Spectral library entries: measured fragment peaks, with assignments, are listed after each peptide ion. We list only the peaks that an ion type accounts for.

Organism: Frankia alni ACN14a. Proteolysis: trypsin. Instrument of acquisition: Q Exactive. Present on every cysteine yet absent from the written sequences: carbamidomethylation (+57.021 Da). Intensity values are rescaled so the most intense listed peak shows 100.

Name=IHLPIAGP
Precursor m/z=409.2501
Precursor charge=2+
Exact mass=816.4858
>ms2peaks
70.066|21 <immonium P>
86.097|29 <immonium L/I>
110.072|4 <immonium H>
116.071|100 <y1>
173.092|78 <y2>
183.149|4 <int. LP-CO>
211.144|5 <int. LP>
223.155|4 <a2>
244.129|3 <y3>
251.150|34 <b2>
282.182|4 <int. PIA>
324.228|1 <int. LPI>
339.201|3 <y4-H2O>
346.222|2 <b3-H2O>
364.234|44 <b3>
395.264|3 <int. LPIA>
461.288|1 <b4>
574.372|5 <b5>
645.403|2 <b6>
Confidence in the match: firm

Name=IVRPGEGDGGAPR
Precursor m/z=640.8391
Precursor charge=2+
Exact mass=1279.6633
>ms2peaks
112.087|10 <immonium R-NH3>
175.119|37 <y1>
185.165|25 <a2>
213.160|8 <b2>
255.145|42 <y2-NH3>
272.170|8 <y2>
369.262|35 <b3>
456.714|8 <y10++>
457.253|100 <y5>
526.247|23 <y11-NH3++>
629.302|20 <y7>
631.841|23 <precursor-H2O++>
632.329|7 <precursor-NH3++>
652.381|10 <b6>
824.426|71 <b8>
912.417|76 <y10>
938.464|6 <b10>
981.515|18 <a11>
1009.507|25 <b11>
1051.495|9 <y11-NH3>
Confidence in the match: firm